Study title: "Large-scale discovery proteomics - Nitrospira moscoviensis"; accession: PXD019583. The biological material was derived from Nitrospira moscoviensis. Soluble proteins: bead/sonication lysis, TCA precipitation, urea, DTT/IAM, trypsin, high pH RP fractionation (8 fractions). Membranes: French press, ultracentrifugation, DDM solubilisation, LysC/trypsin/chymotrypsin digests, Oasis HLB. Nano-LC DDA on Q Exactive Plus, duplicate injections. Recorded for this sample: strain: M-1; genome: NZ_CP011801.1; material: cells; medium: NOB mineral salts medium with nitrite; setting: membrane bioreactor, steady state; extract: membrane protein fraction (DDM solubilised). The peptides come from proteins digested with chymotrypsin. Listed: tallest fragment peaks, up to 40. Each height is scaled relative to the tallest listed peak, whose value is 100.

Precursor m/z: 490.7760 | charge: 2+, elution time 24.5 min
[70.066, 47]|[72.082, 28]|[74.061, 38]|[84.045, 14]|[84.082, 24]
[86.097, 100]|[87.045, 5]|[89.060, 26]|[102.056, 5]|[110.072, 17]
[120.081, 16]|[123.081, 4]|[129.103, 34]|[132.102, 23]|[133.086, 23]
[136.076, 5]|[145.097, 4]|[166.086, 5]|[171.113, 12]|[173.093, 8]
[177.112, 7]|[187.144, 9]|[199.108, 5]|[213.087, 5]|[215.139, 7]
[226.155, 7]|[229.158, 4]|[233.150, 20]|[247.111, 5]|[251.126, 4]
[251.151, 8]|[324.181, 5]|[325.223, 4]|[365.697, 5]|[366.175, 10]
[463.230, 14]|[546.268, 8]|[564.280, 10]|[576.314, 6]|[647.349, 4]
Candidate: TPDLHIATL, probability 99%
Calculated monoisotopic mass: 979.5338 Da
Error: +3.7 ppm
Share of listed intensity explained: 60%
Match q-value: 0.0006
From protein: DNA-directed RNA polymerase subunit alpha (rpoA, A0A0K2G9L2)
Position in protein: 127-135
Organism: Nitrospira moscoviensis
Peak labels: 70.066: imm(P) | 74.061: a1 | 86.097: imm(L/I) | 110.072: imm(H) | 132.102: y1 | 145.097: int AT-28 | 171.113: a2 | 173.093: int AT | 199.108: b2 | 213.087: int PD | 215.139: y2-18 | 233.150: y2 | 251.151: int LH | 365.697: b7-18^2+ | 366.175: int DLH | 463.230: int PDLH | 546.268: b5-18 | 564.280: b5 | 576.314: int PDLHI | 647.349: int PDLHIA